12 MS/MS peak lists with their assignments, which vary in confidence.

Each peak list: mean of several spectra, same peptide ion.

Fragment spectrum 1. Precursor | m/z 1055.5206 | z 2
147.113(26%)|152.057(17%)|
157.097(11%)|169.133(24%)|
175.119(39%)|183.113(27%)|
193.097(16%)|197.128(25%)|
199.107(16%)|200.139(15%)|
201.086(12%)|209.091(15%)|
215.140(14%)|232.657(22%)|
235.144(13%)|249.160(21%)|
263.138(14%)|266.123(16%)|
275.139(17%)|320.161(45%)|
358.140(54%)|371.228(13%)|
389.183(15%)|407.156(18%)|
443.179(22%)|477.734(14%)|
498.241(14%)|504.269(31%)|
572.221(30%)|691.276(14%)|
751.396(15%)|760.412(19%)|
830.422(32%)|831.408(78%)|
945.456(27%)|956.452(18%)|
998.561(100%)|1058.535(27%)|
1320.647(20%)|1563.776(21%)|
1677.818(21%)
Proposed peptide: VGYINDQYVLNPTQ(+0.98)DELK, 0.85 or VGYINDQYVLN(+0.98)PTQDELK, 0.10
Positional isomers that this scan does not fully resolve.
PTMs: deamidation on Q14
Calculated mass: 2109.0266 Da
Share of listed intensity explained: 44%
Protein's organism: Escherichia coli
Marked peaks for the first candidate: 147.11 = y1 +K, 504.27 = y4 +DEL, 831.41 = y7 +PTQ(+0.98), 945.46 = y8 +N, 1058.54 = y9 +L, 1320.65 = y11 +YV, 1563.78 = y13 +DQ, 1677.82 = y14 +N, 157.10 = b2 +VG, 320.16 = b3 +Y, 371.23 = y3-H2O, 358.14 = internal NDQ, 407.16 = internal DQY, 443.18 = internal PTQ(+0.98)D, 572.22 = internal PTQ(+0.98)DE

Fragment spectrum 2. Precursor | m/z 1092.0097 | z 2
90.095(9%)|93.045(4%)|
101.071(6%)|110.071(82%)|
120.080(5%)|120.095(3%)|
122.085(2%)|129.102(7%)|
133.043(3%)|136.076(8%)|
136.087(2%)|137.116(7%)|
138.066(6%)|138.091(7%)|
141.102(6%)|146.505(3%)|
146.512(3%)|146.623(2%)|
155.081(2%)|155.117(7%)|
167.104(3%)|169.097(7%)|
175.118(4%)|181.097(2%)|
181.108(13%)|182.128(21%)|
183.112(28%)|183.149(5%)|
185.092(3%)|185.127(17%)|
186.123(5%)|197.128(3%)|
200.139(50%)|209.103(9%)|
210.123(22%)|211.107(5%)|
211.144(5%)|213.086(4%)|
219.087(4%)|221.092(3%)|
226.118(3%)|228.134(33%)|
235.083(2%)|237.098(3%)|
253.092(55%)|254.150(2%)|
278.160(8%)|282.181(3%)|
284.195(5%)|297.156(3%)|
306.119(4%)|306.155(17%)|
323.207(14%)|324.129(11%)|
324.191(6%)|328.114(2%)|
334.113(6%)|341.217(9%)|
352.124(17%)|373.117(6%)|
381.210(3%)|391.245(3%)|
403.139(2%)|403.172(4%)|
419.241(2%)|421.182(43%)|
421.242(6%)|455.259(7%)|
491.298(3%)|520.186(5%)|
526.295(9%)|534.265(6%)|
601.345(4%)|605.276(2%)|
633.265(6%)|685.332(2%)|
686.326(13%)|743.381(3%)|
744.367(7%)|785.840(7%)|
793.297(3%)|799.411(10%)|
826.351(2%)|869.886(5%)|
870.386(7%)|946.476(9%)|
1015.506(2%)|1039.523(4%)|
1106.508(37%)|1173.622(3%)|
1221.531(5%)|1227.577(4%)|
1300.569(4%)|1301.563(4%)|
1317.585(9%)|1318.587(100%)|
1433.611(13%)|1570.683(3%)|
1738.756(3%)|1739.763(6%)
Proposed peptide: QVLPAHDPD(+57.02)C(+57.02)FLC(+57.02)AGNVR(+57.02), 0.60 or something unlisted, 0.40
Marked peaks: 228.13 = b2 +QV, 341.22 = b3 +L, 1738.76 = b15, 869.89 = b15²⁺, 210.12 = b2-H2O, 211.11 = b2-NH3, 323.21 = b3-H2O, 324.19 = b3-NH3, 421.24 = b4-NH3, 491.30 = b5-H2O, 743.38 = b7-H2O, 744.37 = b7-NH3, 1433.61 = b12-NH3, 101.07 = a1, 200.14 = a2, 282.18 = internal LPA, 306.16 = internal PAH, 324.13 = internal AHD, 403.14 = internal C(+57.02)AGN, 419.24 = internal LPAH, 421.18 = internal PAHD, 110.07 = immonium H, 120.08 = immonium F, 133.04 = immonium C(cam), 870.39 = b15²⁺ isotope

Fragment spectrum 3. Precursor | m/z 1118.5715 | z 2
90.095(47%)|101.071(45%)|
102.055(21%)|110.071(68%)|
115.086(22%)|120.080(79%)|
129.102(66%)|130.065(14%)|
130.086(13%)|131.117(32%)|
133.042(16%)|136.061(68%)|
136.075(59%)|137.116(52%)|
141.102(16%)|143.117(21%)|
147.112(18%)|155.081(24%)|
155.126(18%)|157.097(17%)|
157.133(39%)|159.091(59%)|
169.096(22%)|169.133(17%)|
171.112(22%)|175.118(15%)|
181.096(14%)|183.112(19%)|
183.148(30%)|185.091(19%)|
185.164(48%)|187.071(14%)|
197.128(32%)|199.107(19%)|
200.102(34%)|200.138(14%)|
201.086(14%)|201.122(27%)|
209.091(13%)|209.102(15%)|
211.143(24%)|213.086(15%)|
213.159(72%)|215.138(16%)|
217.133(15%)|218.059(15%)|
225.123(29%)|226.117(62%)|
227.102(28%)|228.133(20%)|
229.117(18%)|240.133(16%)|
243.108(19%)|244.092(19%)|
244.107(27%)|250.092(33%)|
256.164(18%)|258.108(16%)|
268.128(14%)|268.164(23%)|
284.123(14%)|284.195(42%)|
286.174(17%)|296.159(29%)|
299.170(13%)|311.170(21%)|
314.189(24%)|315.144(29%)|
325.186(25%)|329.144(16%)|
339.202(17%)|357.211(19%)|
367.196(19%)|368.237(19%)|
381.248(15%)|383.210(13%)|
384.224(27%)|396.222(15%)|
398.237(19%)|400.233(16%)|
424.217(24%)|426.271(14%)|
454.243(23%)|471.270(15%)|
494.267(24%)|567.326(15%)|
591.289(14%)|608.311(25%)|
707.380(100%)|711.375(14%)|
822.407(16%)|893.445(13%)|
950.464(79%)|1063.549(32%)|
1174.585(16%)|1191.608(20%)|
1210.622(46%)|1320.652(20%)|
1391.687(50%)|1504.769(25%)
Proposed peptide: IQALAGWIAEQ(+0.98)IGADVN(+0.98)HATR, 0.30 or IQALAGWIAEQ(+0.98)IGADVNHATR(+0.98), 0.15 or IQALAGWIAEQIGADVN(+0.98)HATR(+0.98), 0.10 or something unlisted, 0.45
Positional isomers that this scan does not fully resolve.
Marked peaks for the first candidate: 175.12 = y1 +R, 426.27 = b4, 225.12 = b2-NH3, 296.16 = b3-NH3, 101.07 = immonium Q, 102.06 = immonium E, 110.07 = immonium H, 159.09 = immonium W

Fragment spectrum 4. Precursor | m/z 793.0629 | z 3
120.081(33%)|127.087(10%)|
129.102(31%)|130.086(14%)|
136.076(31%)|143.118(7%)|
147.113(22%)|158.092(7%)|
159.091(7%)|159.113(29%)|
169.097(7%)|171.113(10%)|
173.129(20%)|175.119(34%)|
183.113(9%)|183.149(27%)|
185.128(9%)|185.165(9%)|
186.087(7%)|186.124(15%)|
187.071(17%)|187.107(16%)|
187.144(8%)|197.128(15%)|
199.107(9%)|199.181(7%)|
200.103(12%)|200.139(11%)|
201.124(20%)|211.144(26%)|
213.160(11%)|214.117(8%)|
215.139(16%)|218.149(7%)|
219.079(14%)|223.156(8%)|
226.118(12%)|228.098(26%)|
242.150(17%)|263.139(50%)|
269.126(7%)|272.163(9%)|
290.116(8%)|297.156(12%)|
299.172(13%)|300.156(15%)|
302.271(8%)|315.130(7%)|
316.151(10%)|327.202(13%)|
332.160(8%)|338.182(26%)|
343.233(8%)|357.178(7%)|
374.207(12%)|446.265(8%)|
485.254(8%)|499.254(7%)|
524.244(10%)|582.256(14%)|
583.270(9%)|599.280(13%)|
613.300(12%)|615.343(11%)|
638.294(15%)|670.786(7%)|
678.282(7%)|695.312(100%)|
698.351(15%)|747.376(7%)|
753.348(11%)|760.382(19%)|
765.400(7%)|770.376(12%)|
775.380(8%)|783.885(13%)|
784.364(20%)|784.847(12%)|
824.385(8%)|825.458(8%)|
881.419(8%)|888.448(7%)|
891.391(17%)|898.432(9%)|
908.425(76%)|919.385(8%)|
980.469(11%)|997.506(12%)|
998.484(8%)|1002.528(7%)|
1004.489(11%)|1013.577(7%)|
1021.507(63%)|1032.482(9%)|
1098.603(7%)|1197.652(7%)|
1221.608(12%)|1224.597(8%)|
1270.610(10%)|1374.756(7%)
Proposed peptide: DAINNAK(+43.99)AGVSASIINVGNGEYR, 0.99
PTMs: carboxylation on K7
Calculated mass: 2376.1670 Da
Share of listed intensity explained: 39%
Protein's organism: Escherichia coli
Marked peaks: 175.12 = y1 +R, 338.18 = y2 +Y, 524.24 = y4 +GE, 638.29 = y5 +N, 695.31 = y6 +G, 908.43 = y8 +NV, 1021.51 = y9 +I, 1221.61 = y11 +SI, 187.07 = b2 +DA, 300.16 = b3 +I, 599.28 = b6 +NNA, 998.48 = b10, 158.09 = y1-NH3, 678.28 = y6-NH3, 891.39 = y8-NH3, 1004.49 = y9-NH3, 582.26 = b6-NH3, 753.35 = b7-H2O, 824.39 = b8-H2O, 881.42 = b9-H2O, 980.47 = b10-H2O, 613.30 = b13-H2O²⁺, 783.89 = b16-NH3²⁺, 272.16 = a3, 299.17 = internal AIN, 327.20 = internal INV, 136.08 = immonium Y

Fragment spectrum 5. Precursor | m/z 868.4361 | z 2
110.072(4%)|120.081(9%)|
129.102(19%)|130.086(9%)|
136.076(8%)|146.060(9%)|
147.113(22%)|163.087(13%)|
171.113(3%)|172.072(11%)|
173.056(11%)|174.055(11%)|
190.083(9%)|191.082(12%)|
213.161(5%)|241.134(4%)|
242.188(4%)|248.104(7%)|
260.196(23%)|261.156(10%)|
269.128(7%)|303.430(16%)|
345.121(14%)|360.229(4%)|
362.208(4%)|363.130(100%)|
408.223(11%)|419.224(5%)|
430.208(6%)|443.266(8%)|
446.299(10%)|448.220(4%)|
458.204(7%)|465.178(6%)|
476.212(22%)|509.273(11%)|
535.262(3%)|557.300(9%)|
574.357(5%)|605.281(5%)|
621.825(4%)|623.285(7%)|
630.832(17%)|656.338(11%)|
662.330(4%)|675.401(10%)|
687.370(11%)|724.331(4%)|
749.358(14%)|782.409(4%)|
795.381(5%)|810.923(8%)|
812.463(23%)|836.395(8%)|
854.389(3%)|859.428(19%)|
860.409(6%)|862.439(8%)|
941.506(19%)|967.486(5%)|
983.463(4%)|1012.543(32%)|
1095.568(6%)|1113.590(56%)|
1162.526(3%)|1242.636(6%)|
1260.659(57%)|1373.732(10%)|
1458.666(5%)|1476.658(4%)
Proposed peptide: DGW(+3.99)LFTAEHTQSVLK, 0.99
PTMs: oxidation to kynurenine on W3
Calculated mass: 1734.8577 Da
Share of listed intensity explained: 74%
Protein's organism: Escherichia coli
Marked peaks: 147.11 = y1 +K, 260.20 = y2 +L, 446.30 = y4 +SV, 574.36 = y5 +Q, 675.40 = y6 +T, 812.46 = y7 +H, 941.51 = y8 +E, 1012.54 = y9 +A, 1113.59 = y10 +T, 557.30 = y10²⁺, 1260.66 = y11 +F, 630.83 = y11²⁺, 1373.73 = y12 +L, 687.37 = y12²⁺, 782.41 = y13²⁺ +W(+3.99), 810.92 = y14²⁺ +G, 173.06 = b2 +DG, 363.13 = b3 +W(+3.99), 476.21 = b4 +L, 623.29 = b5 +F, 724.33 = b6 +T, 795.38 = b7 +A, 1162.53 = b10 +EHT, 1476.66 = b13 +QSV, 129.10 = y1-H2O, 130.09 = y1-NH3, 242.19 = y2-H2O, 1095.57 = y10-H2O, 1242.64 = y11-H2O, 621.83 = y11-H2O²⁺, 345.12 = b3-H2O, 458.20 = b4-H2O, 605.28 = b5-H2O, 1458.67 = b13-H2O, 448.22 = a4, 859.43 = precursor-H2O²⁺, 213.16 = internal VL, 248.10 = internal GW(+3.99), 261.16 = internal LF, 362.21 = internal LFT, 110.07 = immonium H, 120.08 = immonium F

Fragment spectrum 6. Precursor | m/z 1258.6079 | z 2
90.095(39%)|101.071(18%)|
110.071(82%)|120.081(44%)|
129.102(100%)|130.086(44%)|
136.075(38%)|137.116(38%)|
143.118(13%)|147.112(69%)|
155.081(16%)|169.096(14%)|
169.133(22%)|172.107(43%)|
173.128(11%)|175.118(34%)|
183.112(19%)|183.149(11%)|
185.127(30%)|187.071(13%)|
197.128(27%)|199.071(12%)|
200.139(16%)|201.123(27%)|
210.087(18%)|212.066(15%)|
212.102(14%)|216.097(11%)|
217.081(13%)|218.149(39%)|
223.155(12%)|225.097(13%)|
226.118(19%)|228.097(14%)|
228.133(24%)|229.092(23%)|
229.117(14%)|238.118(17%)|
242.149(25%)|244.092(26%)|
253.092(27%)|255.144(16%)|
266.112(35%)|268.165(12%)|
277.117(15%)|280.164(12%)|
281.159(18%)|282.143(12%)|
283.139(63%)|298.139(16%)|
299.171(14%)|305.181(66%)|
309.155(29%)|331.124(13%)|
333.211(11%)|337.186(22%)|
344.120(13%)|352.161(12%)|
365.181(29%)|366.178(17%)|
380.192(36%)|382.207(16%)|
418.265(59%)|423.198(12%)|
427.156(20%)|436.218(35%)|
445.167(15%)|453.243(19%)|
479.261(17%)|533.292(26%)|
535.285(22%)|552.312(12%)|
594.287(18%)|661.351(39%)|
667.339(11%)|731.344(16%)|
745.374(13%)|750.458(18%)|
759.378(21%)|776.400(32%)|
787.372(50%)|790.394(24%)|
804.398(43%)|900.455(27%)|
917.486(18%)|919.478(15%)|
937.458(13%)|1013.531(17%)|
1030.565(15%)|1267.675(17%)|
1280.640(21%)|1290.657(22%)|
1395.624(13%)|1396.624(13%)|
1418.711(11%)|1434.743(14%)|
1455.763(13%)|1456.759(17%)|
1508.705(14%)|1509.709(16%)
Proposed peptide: (+43.01)-MAQVAVDHILGSENAFEGADLSAK, 0.90
PTMs: carbamylation on the N-terminus
Calculated mass: 2515.2013 Da
Share of listed intensity explained: 35%
Protein's organism: Escherichia coli
Marked peaks: 147.11 = y1 +K, 218.15 = y2 +A, 305.18 = y3 +S, 418.27 = y4 +L, 533.29 = y5 +D, 661.35 = y7 +GA, 790.39 = y8 +E, 937.46 = y9 +F, 1395.62 = y14, 1508.71 = b14, 129.10 = y1-H2O, 130.09 = y1-NH3, 200.14 = y2-H2O, 201.12 = y2-NH3, 244.09 = internal GAD, 299.17 = internal AQV, 331.12 = internal SEN, 352.16 = internal VDH, 366.18 = internal DHI, 423.20 = internal AVDH, 479.26 = internal DHIL, 101.07 = immonium Q, 110.07 = immonium H, 120.08 = immonium F, 1396.62 = y14 isotope, 1509.71 = b14 isotope

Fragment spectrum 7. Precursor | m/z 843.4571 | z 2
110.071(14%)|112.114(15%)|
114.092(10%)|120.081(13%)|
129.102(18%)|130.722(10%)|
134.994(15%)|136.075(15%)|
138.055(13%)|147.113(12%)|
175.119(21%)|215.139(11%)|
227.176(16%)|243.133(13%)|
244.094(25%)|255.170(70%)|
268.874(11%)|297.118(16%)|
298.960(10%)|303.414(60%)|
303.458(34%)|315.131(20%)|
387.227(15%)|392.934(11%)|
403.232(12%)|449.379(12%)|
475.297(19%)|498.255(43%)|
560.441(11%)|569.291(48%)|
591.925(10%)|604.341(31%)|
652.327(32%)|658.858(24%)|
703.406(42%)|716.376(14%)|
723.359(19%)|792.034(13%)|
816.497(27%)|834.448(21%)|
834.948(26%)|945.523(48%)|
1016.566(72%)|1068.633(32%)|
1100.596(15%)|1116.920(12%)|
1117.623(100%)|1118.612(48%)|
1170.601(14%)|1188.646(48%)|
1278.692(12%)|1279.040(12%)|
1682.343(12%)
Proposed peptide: (+27.99)-LIDQATAEIVETAKR, 0.99
PTMs: formylation on the N-terminus
Calculated mass: 1684.8996 Da
Share of listed intensity explained: 67%
Protein's organism: Escherichia coli
Marked peaks: 175.12 = y1 +R, 475.30 = y4 +TAK, 604.34 = y5 +E, 703.41 = y6 +V, 816.50 = y7 +I, 945.52 = y8 +E, 1016.57 = y9 +A, 1117.62 = y10 +T, 1188.65 = y11 +A, 658.86 = y12²⁺ +Q, 716.38 = y13²⁺ +D, 255.17 = b2 +(+27.99)-LI, 498.26 = b4 +DQ, 569.29 = b5 +A, 1100.60 = y10-NH3, 652.33 = b6-H2O, 723.36 = b7-H2O, 114.09 = a1, 227.18 = a2, 834.45 = precursor-H2O²⁺, 834.95 = precursor-NH3²⁺, 215.14 = internal EI-CO, 243.13 = internal EI, 244.09 = internal DQ, 315.13 = internal DQA, 1118.61 = y10 isotope

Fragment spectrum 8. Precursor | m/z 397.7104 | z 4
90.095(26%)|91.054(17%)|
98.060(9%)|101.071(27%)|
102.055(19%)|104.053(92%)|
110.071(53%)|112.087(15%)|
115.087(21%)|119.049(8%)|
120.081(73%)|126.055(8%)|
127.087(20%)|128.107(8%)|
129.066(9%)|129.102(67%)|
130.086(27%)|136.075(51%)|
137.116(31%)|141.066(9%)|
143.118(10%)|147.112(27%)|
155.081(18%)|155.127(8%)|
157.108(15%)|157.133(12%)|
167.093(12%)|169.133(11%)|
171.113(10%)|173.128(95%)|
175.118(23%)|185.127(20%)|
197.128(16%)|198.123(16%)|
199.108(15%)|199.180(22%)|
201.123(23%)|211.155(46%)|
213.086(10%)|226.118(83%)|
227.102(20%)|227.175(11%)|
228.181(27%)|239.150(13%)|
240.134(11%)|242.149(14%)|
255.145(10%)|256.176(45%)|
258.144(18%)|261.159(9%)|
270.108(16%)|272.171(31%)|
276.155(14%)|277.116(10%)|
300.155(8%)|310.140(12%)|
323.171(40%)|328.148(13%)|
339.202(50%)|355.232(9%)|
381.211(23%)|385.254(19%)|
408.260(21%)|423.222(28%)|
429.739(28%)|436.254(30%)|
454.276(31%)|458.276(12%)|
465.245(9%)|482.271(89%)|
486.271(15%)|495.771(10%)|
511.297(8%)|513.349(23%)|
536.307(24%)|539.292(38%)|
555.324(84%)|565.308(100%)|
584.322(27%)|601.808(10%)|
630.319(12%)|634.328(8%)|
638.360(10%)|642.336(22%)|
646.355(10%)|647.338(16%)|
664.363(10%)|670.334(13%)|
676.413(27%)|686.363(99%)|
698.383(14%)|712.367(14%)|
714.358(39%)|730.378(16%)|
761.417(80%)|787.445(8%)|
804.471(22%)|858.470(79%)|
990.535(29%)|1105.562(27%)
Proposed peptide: RVPETM(+15.99)PPQLFEK, 0.99
PTMs: oxidation on M6
Calculated mass: 1586.8127 Da
Share of listed intensity explained: 44%
Protein's organism: Escherichia coli
Marked peaks: 147.11 = y1 +K, 276.16 = y2 +E, 423.22 = y3 +F, 536.31 = y4 +L, 664.36 = y5 +Q, 761.42 = y6 +P, 381.21 = y6²⁺, 858.47 = y7 +P, 429.74 = y7²⁺, 256.18 = b2 +RV, 482.27 = b4 +PE, 129.10 = y1-H2O, 130.09 = y1-NH3, 258.14 = y2-H2O, 646.36 = y5-H2O, 647.34 = y5-NH3, 239.15 = b2-NH3, 120.08 = b2-NH3²⁺, 465.25 = b4-NH3, 565.31 = b5-H2O, 228.18 = a2, 454.28 = a4, 310.14 = internal PET-H2O, 323.17 = internal PPQ, 328.15 = internal PET, 339.20 = internal PQL, 436.25 = internal PPQL, 486.27 = internal PQLF, 712.37 = internal PPQLFE, 101.07 = immonium Q, 102.06 = immonium E, 104.05 = immonium M, 112.09 = immonium R-NH3

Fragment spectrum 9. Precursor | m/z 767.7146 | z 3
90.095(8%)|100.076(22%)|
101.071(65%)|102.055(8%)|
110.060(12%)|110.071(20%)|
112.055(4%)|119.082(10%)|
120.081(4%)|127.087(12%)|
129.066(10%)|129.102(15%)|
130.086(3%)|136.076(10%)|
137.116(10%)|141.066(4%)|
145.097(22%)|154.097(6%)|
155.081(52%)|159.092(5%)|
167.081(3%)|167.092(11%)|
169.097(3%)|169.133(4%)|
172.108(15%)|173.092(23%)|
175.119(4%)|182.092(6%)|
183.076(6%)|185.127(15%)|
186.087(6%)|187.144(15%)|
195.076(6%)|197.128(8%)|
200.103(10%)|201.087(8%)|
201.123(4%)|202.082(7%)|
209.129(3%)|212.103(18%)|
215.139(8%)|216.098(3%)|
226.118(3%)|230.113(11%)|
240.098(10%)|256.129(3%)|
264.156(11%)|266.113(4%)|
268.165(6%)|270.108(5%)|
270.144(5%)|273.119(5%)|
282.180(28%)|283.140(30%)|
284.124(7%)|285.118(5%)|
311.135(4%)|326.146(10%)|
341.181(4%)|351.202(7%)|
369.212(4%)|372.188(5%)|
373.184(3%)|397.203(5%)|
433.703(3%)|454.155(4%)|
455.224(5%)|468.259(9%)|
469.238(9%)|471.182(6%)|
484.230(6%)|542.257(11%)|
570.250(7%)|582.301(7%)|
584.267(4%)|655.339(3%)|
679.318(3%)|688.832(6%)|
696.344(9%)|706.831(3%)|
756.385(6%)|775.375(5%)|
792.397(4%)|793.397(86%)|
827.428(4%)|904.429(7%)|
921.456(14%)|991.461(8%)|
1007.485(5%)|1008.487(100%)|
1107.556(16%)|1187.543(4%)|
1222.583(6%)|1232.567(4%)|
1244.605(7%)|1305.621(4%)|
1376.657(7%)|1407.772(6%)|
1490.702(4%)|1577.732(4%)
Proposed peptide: ATQATLSNA(+42.05)M(+15.99)DVSQPNNWPR(+42.05), 0.55 or something unlisted, 0.45
Marked peaks: 173.09 = b2 +AT, 372.19 = b4 +QA, 155.08 = b2-H2O, 283.14 = b3-H2O, 284.12 = b3-NH3, 455.22 = b5-H2O, 655.34 = b7-H2O, 1244.61 = b12-NH3, 145.10 = a2, 101.07 = immonium Q, 159.09 = immonium W

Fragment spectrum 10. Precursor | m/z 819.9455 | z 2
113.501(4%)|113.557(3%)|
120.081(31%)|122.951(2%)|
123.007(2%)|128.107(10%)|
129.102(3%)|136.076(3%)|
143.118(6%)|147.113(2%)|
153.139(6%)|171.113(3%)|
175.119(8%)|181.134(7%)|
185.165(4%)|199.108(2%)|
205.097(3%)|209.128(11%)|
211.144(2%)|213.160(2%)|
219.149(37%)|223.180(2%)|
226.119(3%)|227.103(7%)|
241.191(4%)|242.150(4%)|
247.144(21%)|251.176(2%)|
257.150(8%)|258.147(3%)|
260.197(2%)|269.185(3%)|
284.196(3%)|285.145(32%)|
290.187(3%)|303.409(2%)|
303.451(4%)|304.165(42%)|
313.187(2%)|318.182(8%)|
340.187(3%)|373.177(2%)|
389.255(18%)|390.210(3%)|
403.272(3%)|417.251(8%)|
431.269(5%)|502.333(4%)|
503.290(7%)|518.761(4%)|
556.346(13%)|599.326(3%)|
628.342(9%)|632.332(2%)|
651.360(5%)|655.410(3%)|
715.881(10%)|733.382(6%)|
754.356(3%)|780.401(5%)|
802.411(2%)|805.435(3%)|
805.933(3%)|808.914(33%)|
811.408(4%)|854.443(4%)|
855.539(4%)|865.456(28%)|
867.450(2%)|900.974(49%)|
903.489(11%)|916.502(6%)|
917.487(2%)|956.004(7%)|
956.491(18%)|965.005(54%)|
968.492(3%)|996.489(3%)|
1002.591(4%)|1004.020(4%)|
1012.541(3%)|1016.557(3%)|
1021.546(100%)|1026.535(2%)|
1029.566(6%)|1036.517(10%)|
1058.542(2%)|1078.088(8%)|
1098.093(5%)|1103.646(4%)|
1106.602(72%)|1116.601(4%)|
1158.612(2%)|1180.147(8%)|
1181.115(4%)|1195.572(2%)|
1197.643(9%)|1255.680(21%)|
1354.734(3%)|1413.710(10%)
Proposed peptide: (+42.01)-IEVPEIGEEVIEIK, 0.90
PTMs: acetylation on the N-terminus
Calculated mass: 1637.8764 Da
Share of listed intensity explained: 15%
Protein's organism: Escherichia coli
Marked peaks: 147.11 = y1 +K, 260.20 = y2 +I, 389.26 = y3 +E, 502.33 = y4 +I, 916.50 = y8, 1029.57 = y9 +I, 1158.61 = y10 +E, 1255.68 = y11 +P, 628.34 = y11²⁺, 1354.73 = y12 +V, 285.15 = b2 +(+42.01)-IE, 780.40 = b7, 129.10 = y1-H2O, 1012.54 = y9-NH3, 733.38 = y13-H2O²⁺, 128.11 = a1, 257.15 = a2, 811.41 = precursor-NH3²⁺

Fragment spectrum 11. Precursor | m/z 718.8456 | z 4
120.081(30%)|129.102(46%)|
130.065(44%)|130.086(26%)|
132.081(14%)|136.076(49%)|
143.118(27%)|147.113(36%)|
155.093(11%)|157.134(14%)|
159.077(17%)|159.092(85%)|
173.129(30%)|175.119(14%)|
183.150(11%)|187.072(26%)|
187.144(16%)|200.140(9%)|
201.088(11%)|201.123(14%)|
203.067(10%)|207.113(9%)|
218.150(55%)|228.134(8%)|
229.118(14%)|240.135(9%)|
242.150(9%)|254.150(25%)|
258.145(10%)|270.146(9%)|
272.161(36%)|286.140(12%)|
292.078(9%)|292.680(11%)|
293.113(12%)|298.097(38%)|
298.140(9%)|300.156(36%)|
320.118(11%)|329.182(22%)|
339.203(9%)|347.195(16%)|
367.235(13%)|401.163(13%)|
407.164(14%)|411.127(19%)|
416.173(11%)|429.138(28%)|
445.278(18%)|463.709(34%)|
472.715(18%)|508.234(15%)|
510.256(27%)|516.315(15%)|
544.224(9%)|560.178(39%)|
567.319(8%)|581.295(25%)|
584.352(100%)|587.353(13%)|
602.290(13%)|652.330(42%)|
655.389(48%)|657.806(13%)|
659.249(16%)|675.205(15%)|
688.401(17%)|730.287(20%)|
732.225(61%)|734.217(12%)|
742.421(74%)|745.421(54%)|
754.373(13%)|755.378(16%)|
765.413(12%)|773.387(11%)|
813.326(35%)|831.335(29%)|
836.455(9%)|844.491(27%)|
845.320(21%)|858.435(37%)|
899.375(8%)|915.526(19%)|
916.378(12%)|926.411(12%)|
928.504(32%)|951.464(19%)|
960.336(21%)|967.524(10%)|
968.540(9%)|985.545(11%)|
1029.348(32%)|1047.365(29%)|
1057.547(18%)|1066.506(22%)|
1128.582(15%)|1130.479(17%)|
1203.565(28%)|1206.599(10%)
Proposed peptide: HC(+57.02)LM(+15.99)NGLDSIGLTLQHDDAIAAYEAK, 0.99
PTMs: carbamidomethylation on C2 and oxidation on M4
Calculated mass: 2871.3531 Da
Share of listed intensity explained: 30%
Marked peaks: 147.11 = y1 +K, 218.15 = y2 +A, 347.20 = y3 +E, 510.26 = y4 +Y, 581.30 = y5 +A, 652.33 = y6 +A, 765.41 = y7 +I, 836.46 = y8 +A, 1066.51 = y10 +DD, 1203.57 = y11 +H, 602.29 = y11²⁺, 773.39 = y14²⁺ +TLQ, 858.44 = y16²⁺ +GL, 298.10 = b2 +HC(+57.02), 129.10 = y1-H2O, 130.09 = y1-NH3, 200.14 = y2-H2O, 201.12 = y2-NH3, 329.18 = y3-H2O, 657.81 = y12-NH3²⁺, 240.14 = internal SIG-H2O, 254.15 = internal GLT-H2O, 258.15 = internal SIG, 272.16 = internal GLT, 286.14 = internal GLD, 300.16 = internal DAI, 136.08 = immonium Y

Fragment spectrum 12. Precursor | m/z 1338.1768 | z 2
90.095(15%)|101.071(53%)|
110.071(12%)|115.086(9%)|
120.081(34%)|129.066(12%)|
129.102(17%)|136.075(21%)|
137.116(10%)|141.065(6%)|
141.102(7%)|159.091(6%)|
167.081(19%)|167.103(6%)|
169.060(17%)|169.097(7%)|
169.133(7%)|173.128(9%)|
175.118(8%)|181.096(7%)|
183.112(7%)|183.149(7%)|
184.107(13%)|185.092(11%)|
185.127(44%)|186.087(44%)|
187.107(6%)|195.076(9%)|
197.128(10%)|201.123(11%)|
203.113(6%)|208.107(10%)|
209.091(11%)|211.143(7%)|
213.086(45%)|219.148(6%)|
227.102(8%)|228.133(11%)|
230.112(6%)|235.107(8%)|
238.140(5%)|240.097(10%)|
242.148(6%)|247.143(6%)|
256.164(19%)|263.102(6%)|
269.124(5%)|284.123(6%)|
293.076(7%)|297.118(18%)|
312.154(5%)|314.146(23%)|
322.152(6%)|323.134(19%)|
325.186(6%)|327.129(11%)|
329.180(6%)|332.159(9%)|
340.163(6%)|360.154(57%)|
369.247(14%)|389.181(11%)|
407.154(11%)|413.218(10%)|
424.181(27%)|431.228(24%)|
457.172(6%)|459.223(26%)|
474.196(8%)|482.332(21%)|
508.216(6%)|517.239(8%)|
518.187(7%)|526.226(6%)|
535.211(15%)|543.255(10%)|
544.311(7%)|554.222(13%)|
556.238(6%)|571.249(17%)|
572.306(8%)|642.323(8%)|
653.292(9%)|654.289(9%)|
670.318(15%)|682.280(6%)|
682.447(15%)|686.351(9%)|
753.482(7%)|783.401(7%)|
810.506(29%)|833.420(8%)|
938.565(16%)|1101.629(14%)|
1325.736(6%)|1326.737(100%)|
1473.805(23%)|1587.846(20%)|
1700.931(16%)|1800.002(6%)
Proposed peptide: GQQPN(+0.98)PDF(+0.98)VLNFPQYQGASILLAR, 0.35 or GQQPNPDF(+0.98)VLN(+0.98)FPQYQGASILLAR, 0.05 or GQQPNPDF(+0.98)VLNFPQYQ(+0.98)GASILLAR, 0.05 or GQQPNPDF(+0.98)VLNFPQ(+0.98)YQGASILLAR, 0.05 or something unlisted, 0.50
Positional isomers that this scan does not fully resolve.
Marked peaks for the first candidate: 175.12 = y1 +R, 186.09 = b2 +GQ, 314.15 = b3 +Q, 526.23 = b5 +PN(+0.98), 169.06 = b2-NH3, 297.12 = b3-NH3, 508.22 = b5-H2O, 101.07 = immonium Q, 120.08 = immonium F, 136.08 = immonium Y

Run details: Source organism: Escherichia coli. Fragmentation: HCD.